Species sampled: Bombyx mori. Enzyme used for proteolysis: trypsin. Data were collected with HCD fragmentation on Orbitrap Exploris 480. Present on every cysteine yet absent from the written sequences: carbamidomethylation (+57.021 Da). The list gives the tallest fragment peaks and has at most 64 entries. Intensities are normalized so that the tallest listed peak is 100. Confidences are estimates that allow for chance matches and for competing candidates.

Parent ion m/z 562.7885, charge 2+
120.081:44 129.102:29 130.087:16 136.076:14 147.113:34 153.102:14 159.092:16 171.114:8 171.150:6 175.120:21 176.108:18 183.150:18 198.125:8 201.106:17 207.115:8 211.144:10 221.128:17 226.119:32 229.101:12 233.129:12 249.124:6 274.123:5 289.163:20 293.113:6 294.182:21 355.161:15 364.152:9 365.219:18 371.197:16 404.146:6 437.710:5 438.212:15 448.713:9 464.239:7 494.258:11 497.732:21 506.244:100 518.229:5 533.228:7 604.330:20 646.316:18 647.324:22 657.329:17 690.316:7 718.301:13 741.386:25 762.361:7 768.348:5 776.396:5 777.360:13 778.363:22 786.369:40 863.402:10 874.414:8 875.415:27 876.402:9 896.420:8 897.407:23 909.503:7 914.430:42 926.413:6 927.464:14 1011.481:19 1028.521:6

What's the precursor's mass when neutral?
Subtract 1.00728 from the m/z and multiply the result by 2: 1123.562 Da.

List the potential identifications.
1. LPQEYEAFK	99%

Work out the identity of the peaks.
147.113 (y1+) | 294.182 (y2+) | 365.219 (y3+) | 494.258 (y4+) | 657.329 (y5+) | 786.369 (y6+) | 914.430 (y7+) | 1011.481 (y8+) | 506.244 (y8++) | 211.144 (b2+) | 129.102 (y1-H2O+) | 130.087 (y1-NH3+) | 896.420 (y7-H2O+) | 897.407 (y7-NH3+) | 448.713 (y7-H2O++) | 497.732 (y8-NH3++) | 183.150 (a2+) | 198.125 (PQ-CO internal) | 226.119 (PQ internal) | 293.113 (EY internal) | 355.161 (PQE internal) | 364.152 (YEA internal) | 518.229 (PQEY internal) | 718.301 (PQEYEA internal) | 120.081 (imm(F)) | 136.076 (imm(Y))

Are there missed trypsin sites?
No, none.

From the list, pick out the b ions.
b2.